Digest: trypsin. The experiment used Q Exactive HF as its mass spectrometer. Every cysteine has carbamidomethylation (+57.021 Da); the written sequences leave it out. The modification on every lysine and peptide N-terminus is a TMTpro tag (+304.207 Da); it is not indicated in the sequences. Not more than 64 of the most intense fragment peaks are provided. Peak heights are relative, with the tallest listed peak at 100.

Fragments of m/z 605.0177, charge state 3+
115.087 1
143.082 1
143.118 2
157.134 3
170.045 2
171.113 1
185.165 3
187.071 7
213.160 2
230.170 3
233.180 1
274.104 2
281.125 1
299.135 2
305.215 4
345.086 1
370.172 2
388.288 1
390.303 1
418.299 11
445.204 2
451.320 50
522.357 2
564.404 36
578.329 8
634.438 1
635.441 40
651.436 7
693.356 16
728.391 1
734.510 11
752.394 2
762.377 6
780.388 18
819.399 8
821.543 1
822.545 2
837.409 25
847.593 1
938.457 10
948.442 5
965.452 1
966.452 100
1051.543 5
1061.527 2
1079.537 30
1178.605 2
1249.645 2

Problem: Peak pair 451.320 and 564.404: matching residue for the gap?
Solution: The interval measures 113.084 and matches leucine or isoleucine (L/I), residue mass 113.084.

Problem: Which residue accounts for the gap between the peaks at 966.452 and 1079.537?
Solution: Difference 113.085, in line with leucine or isoleucine (L/I) (residue mass 113.084).

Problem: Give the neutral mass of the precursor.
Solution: From (m/z − 1.00728) × 3 we get 1812.031 Da.

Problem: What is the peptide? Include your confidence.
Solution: LCDSGELVAIK
Posterior probability: 99%

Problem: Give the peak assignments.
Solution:
m/z 451.320: y1
m/z 564.404: y2
m/z 635.441: y3
m/z 734.510: y4
m/z 847.593: y5
m/z 418.299: b1
m/z 578.329: b2
m/z 693.356: b3
m/z 780.388: b4
m/z 837.409: b5
m/z 966.452: b6
m/z 1079.537: b7
m/z 1178.605: b8
m/z 1249.645: b9
m/z 762.377: b4-H2O
m/z 819.399: b5-H2O
m/z 948.442: b6-H2O
m/z 1061.527: b7-H2O
m/z 390.303: a1
m/z 752.394: a4
m/z 938.457: a6
m/z 1051.543: a7
m/z 143.118: internal VA-CO
m/z 171.113: internal VA
m/z 185.165: internal LV-CO
m/z 187.071: internal GE
m/z 213.160: internal LV
m/z 274.104: internal SGE
m/z 305.215: intact tag

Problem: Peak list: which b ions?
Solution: b1, b2, b3, b4, b5, b6, b7, b8 and b9.